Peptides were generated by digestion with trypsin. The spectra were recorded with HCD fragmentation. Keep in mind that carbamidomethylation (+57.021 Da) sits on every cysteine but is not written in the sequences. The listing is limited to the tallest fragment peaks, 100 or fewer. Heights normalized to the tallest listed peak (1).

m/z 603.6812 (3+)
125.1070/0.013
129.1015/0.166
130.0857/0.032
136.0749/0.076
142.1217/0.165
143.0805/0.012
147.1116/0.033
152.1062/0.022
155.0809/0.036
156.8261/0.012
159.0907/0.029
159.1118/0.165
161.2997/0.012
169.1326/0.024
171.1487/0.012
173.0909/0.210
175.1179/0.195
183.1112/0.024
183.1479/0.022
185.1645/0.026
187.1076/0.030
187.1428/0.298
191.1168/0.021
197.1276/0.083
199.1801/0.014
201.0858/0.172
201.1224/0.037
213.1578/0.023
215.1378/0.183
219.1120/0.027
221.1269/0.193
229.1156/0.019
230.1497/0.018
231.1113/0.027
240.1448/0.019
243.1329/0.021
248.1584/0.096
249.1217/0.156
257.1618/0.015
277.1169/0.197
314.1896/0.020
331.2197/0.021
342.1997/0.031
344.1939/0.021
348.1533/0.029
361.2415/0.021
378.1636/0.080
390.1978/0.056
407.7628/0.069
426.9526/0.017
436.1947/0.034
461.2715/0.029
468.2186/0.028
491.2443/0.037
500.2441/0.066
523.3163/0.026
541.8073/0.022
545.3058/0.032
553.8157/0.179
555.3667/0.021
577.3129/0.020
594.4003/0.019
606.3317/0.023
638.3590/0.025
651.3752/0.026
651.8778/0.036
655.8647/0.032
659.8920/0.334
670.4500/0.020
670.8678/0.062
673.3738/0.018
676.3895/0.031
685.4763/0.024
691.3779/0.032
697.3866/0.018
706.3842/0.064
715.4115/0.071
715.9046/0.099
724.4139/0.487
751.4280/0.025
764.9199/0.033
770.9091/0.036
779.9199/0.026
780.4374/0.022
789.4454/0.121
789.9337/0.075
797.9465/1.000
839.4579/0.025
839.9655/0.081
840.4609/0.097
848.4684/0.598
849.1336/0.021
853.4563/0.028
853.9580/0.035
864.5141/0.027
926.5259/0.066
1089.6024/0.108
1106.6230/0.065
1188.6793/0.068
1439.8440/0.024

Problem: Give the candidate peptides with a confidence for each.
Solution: ITFELVYEELLKRR 99%

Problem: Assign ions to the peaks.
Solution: {"y1": 175.1179, "y2": 331.2197, "y5": 685.4763, "y6^2": 407.7628, "y8": 1106.6230, "y8^2": 553.8157, "y10^2": 659.8920, "y11^2": 724.4139, "y12^2": 797.9465, "y13^2": 848.4684, "b2": 215.1378, "b4": 491.2443, "y2-NH3": 314.1896, "y4-NH3": 555.3667, "y8-NH3": 1089.6024, "y8-NH3^2": 545.3058, "y10-NH3^2": 651.3752, "y11-H2O^2": 715.4115, "y11-NH3^2": 715.9046, "y13-H2O^2": 839.4579, "b2-H2O": 197.1276, "b3-H2O": 344.1939, "a2": 187.1428, "int. LV-CO": 185.1645, "int. LV": 213.1578, "int. TF-CO": 221.1269, "int. TF-H2O": 231.1113, "int. EL": 243.1329, "int. TF": 249.1217, "int. FE": 277.1169, "int. ELV": 342.1997, "int. TFE": 378.1636, "int. FEL": 390.1978, "Imm-Y": 136.0749, "y10-NH3^2 isotope": 651.8778}

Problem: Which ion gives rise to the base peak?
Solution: The peak at m/z 797.9465 is the ion y12^2, which here means the last 12 residues (FELVYEELLKRR), charge 2+.

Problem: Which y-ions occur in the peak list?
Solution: y1, y2, y5, y6, y8, y10, y11, y12 and y13.